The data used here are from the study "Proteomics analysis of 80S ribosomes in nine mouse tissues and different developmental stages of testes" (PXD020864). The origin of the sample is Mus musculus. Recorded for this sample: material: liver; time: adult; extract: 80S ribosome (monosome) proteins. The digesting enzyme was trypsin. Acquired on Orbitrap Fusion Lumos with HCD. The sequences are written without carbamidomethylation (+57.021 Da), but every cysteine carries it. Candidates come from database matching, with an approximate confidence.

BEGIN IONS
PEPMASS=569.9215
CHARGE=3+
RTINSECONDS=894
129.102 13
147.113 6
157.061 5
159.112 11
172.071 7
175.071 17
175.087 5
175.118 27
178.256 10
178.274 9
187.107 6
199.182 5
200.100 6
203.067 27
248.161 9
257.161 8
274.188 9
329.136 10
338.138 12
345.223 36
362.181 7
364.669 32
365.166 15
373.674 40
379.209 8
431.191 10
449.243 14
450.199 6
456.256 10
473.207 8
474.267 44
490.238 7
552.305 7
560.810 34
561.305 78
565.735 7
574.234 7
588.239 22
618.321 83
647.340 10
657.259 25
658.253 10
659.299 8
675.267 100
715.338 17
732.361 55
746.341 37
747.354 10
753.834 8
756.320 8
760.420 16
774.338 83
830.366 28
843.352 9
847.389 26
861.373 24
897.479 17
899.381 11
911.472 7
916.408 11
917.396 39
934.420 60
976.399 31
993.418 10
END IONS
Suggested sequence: DSGRGDSVSDNGSEAVR
ID confidence: 0.99
Formula: C64H106N24O31
Theoretical neutral mass: 1706.7456 Da
Intensity explained: 74%
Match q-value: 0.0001
Species: Mus musculus
Order taken from the database: D1-S2, G3-G5
Peaks accounted for:
175.118 → y1
274.188 → y2
345.223 → y3
474.267 → y4
561.305 → y5
618.321 → y6
732.361 → y7
847.389 → y8
934.420 → y9
203.067 → b2
473.207 → b5
588.239 → b6
675.267 → b7
338.138 → b7^2
774.338 → b8
861.373 → b9
431.191 → b9^2
976.399 → b10
574.234 → b12^2
257.161 → y2-17
456.256 → y4-18
715.338 → y7-17
830.366 → y8-17
916.408 → y9-18
917.396 → y9-17
657.259 → b7-18
658.253 → b7-17
329.136 → b7-18^2
756.320 → b8-18
843.352 → b9-18
175.071 → a2
746.341 → a8
159.112 → int. SV-28
172.071 → int. NG
187.107 → int. SV
Looks chimeric with: QLHLAEAQTK, charge 2, m/z 569.81; its peaks: y1 147.113, y2 248.161, b3 379.209, y6 647.340, y7 760.420, y8 897.479